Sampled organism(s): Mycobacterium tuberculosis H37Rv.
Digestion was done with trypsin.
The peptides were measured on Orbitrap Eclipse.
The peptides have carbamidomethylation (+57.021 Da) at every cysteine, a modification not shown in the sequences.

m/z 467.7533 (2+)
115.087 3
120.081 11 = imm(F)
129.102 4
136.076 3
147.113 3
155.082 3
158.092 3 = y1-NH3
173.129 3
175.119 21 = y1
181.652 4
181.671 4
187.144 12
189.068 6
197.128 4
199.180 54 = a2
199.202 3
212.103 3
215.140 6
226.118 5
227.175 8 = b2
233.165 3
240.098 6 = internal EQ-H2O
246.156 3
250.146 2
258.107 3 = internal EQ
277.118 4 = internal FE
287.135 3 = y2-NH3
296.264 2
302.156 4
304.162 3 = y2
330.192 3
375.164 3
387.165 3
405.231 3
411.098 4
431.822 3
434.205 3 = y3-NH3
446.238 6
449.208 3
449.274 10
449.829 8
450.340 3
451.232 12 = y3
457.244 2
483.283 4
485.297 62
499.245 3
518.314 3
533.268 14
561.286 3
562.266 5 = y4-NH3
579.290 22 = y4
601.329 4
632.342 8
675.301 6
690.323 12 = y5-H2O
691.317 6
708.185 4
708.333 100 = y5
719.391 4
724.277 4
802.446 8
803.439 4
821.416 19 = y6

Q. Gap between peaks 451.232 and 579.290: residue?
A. The peaks are 128.058 apart, matching glutamine (Q) with residue mass 128.059.

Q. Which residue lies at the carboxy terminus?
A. Arginine [R].

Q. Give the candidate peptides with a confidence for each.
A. LIEQFER, almost certain

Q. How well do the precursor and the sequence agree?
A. That is an error of +0.1 ppm, since the calculated m/z is 467.7533.

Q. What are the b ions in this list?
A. b2.

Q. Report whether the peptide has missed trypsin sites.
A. It has none.

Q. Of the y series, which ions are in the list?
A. y1, y2, y3, y4, y5 and y6.